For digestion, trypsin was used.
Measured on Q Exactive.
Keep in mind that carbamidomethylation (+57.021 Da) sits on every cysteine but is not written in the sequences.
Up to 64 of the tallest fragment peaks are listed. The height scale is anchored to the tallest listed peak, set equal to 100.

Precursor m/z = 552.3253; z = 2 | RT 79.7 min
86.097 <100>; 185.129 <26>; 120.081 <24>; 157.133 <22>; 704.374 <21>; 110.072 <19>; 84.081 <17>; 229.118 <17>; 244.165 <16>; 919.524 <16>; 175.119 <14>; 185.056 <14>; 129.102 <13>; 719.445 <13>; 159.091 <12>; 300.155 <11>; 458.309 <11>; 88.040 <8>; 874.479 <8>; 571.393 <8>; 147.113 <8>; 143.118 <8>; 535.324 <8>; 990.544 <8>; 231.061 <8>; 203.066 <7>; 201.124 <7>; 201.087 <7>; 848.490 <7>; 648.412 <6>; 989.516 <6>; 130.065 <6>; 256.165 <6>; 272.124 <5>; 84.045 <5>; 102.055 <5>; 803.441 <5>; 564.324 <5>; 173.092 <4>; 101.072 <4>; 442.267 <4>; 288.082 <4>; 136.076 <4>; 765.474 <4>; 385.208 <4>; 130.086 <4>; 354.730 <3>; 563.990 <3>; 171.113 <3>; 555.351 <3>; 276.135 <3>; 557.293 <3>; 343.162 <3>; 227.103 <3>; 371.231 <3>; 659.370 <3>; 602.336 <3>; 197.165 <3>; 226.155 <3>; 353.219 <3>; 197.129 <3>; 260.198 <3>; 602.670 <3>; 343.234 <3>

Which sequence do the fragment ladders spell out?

Taking the precursor at m/z 552.3253 with its charge of 2+, we get a neutral mass of 1102.636 Da.

The y series goes from the C-terminus, and its starting value is water plus a proton (19.018):
y1 147.113: +128.095 = K
y2 260.198: +113.085 = L/I
y4 535.324: +275.126 = a gap that may be F + Q, or K + M(+15.99) (this step gives no order)
y5 648.412: +113.088 = L/I
y6 719.445: +71.033 = A
y7 848.490: +129.045 = E
y8 919.524: +71.034 = A
Spacing between the final y ion and MH+: 184.12 = a gap that may be A + L/I (this step gives no order)

b ladder from the N-terminus, baseline proton = 1.007:
b2 185.129: +184.122 = a gap that may be A + L/I (this step gives no order)
b3 256.165: +71.036 = A
b4 385.208: +129.043 = E

That gives (184.122 Da)AEAL(275.126 Da)LK; these steps do not settle the rest. Any L could be I.

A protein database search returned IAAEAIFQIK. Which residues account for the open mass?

IA accounts for the 184.122 gap (calc. 184.121).
FQ accounts for the 275.126 gap (calc. 275.127).
Its calculated mass is 1102.639 Da, and the precursor gives 1102.636.

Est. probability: 99%
Ions assigned: [(147.11, "y1"), (260.20, "y2"), (535.32, "y4"), (648.41, "y5"), (719.45, "y6"), (848.49, "y7"), (919.52, "y8"), (185.13, "b2"), (256.17, "b3"), (385.21, "b4"), (129.10, "y1-H2O"), (130.09, "y1-NH3"), (371.23, "y3-NH3"), (157.13, "a2"), (173.09, "int. AE-CO"), (201.09, "int. AE"), (272.12, "int. AAE"), (276.14, "int. FQ"), (343.16, "int. AAEA"), (84.05, "E-H2O immonium"), (84.08, "K-NH3 immonium"), (86.10, "L/I immonium"), (101.07, "Q immonium"), (102.06, "E immonium"), (120.08, "F immonium")]